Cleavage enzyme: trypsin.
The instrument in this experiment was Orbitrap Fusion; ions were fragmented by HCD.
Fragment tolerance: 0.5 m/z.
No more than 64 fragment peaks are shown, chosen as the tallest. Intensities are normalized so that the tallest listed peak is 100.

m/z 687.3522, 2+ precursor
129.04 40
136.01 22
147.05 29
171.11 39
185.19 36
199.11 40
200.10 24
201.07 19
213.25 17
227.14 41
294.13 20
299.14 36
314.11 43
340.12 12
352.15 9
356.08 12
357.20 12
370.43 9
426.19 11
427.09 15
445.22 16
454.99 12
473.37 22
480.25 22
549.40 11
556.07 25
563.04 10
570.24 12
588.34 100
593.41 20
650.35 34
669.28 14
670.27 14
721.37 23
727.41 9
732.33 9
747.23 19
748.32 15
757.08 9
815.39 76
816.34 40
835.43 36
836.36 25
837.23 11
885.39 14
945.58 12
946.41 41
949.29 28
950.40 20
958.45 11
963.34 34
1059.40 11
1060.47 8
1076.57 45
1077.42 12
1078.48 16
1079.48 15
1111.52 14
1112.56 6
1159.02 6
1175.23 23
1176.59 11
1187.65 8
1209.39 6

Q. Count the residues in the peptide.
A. Residue count: 12.

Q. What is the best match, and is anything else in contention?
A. VVPELDEM(+15.99)GLQK - confident

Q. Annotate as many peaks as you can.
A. y1 (147.05) | y4 (445.22) | y6 (721.37) | y7 (836.36) | y8 (949.29) | y9 (1078.48) | y10^2 (588.34) | b2 (199.11) | y1-18 (129.04) | b11-18 (1209.39) | a2 (171.11) | a9 (958.45) | y7 iso1 (837.23) | y8 iso1 (950.40)

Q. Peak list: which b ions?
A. b2.

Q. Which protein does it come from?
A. Programmed cell death protein 4 (MGC69154, A0A8J1LID9), residues 173 to 184; it is shared, with other genes numbering 1.

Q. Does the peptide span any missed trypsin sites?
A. The peptide contains none.

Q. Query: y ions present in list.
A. y1, y4, y6, y7, y8, y9 and y10.